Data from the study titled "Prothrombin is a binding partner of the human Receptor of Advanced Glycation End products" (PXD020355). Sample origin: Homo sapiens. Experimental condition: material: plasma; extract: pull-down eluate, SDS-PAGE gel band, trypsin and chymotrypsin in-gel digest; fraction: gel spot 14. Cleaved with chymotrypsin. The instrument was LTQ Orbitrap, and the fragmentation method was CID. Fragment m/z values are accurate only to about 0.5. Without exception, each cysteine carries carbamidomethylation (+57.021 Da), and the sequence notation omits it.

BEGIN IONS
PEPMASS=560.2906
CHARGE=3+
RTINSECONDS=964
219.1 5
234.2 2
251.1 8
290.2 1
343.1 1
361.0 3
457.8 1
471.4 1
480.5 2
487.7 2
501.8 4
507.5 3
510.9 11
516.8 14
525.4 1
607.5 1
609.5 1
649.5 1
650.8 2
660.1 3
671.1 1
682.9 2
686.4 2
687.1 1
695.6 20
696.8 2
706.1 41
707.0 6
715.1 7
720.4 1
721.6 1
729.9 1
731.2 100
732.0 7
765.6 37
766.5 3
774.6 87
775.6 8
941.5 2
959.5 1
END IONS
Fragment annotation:
m/z 219.1: y_2
m/z 251.1: b_2
m/z 480.5: y_9^2+
m/z 510.9: b_14-H2O^3+ or b_14-NH3^3+
m/z 516.8: b_14^3+ or y_14-H2O^3+
m/z 660.1: b_11^2+
m/z 695.6: b_12^2+
m/z 706.1: y_13-H2O^2+
m/z 715.1: y_13^2+
m/z 731.2: b_13^2+
m/z 765.6: b_14-H2O^2+
m/z 774.6: b_14^2+
m/z 941.5: y_9-H2O
Likeliest peptide: IHPVCLPDRETAASL (prob. 99%)
Elemental formula: C72H119N21O23S | Precursor mass error: -0.5 ppm | Share of listed intensity explained: 84% | Cleavages seen: 6 of 14 | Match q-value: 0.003 | Protein match: Prothrombin (F2, P00734) | Precursor neutral mass: 1677.850 Da | Residues the ladder does not order: I1-H2, P3-L6, P7-T11